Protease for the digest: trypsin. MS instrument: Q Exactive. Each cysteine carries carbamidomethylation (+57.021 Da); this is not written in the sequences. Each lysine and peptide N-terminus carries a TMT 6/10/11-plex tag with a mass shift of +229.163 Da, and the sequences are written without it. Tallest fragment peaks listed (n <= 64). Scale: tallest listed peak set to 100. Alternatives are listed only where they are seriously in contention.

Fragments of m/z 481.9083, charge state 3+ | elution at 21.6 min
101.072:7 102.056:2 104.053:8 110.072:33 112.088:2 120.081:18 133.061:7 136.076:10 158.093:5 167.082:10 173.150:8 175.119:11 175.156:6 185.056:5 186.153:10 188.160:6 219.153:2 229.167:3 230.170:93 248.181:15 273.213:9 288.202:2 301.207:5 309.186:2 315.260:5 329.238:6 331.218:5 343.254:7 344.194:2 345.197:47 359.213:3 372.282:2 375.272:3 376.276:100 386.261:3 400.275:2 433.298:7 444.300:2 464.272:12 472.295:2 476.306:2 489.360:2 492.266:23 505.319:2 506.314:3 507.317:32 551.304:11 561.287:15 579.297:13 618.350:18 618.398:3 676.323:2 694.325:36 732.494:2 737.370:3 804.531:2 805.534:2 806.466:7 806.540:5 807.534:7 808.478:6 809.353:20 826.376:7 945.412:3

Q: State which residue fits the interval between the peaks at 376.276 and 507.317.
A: Delta = 131.041; match: methionine (M) (residue mass 131.040).

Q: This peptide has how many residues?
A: It contains 8 residues.

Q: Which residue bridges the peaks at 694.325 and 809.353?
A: Delta = 115.028; match: aspartate (D) (residue mass 115.027).

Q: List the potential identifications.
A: DFSDDQMK
Estimated probability: 0.99

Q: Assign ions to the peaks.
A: 376.276 is y1, 230.170 is whole tag, 345.197 is b1, 694.325 is b4, 507.317 is y2, 492.266 is b2, 809.353 is b5, 618.350 is y3-NH3, 120.081 is Imm-F, 561.287 is b3-H2O, 579.297 is b3, 464.272 is a2, 551.304 is a3, 104.053 is Imm-M, 101.072 is Imm-Q

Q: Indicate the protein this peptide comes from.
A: Transgelin (tagln, A0A8M9QHD6), residues 166 to 173.

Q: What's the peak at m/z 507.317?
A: m/z 507.317 represents y2, namely the last 2 residues (MK), charge 1+.

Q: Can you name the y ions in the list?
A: y1 and y2.

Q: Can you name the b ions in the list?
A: b1, b2, b3, b4 and b5.